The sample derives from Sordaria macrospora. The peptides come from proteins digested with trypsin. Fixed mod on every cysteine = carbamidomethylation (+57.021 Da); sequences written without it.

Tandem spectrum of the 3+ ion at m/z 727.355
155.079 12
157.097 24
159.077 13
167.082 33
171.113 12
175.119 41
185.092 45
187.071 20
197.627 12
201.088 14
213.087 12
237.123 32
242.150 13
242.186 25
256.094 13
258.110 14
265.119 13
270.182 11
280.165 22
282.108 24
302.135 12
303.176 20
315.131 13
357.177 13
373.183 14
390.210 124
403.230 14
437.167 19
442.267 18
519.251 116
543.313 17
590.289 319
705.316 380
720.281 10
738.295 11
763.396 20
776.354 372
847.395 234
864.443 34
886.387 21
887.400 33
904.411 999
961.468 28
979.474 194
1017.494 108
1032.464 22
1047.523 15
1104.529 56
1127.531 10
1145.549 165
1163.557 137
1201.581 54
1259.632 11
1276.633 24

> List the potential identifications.
LKAETYGTDPSIGAADAESQR
Conf.: 99%

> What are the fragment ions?
175.119 (y1), 303.176 (y2), 390.210 (y3), 519.251 (y4), 590.289 (y5), 705.316 (y6), 776.354 (y7), 847.395 (y8), 904.411 (y9), 1017.494 (y10), 1104.529 (y11), 1201.581 (y12), 242.186 (b2), 442.267 (b4), 543.313 (b5), 763.396 (b7), 864.443 (b8), 979.474 (b9), 1163.557 (b11), 1276.633 (b12), 373.183 (y3-NH3), 961.468 (b9-H2O), 1145.549 (b11-H2O), 157.097 (internal PS-CO), 159.077 (internal GT), 167.082 (internal PS-H2O), 171.113 (internal IG), 185.092 (internal PS), 187.071 (internal AD), 201.088 (internal AE), 213.087 (internal DP), 237.123 (internal TY-CO), 242.150 (internal IGA), 258.110 (internal AAD), 265.119 (internal TY), 302.135 (internal AET), 315.131 (internal GAAD), 437.167 (internal YGTD)

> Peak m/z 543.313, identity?
m/z 543.313 is b5: the first 5 residues (LKAET), charge 1+.

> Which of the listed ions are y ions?
y1, y2, y3, y4, y5, y6, y7, y8, y9, y10, y11 and y12.